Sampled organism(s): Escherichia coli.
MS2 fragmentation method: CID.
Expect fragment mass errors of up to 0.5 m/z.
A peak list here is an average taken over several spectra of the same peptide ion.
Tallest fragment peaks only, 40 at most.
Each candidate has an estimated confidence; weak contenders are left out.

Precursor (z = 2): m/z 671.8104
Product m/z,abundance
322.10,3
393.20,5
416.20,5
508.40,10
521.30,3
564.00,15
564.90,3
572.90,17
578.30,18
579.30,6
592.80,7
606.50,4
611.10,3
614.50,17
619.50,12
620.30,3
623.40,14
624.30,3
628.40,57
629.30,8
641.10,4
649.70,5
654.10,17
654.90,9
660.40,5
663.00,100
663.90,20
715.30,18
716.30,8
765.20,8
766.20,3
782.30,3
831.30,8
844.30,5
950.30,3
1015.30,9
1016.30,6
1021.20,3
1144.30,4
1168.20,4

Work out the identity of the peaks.
322.10 y2, 393.20 y3, 508.40 y9 2+, 521.30 y4, 572.90 y10 2+, 578.30 y5, 579.30 y5 M+1, 611.10 b6-NH3, 614.50 y11-H2O 2+, 623.40 y11 2+, 628.40 b6, 629.30 b6 M+1, 663.00 precursor-H2O 2+, 715.30 y6, 716.30 y6 M+1, 765.20 b7, 766.20 b7 M+1, 844.30 y7, 950.30 b9, 1015.30 y9, 1016.30 y9 M+1, 1021.20 b10, 1144.30 y10

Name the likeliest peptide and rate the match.
PTEGNEHGQAFR, probability 99%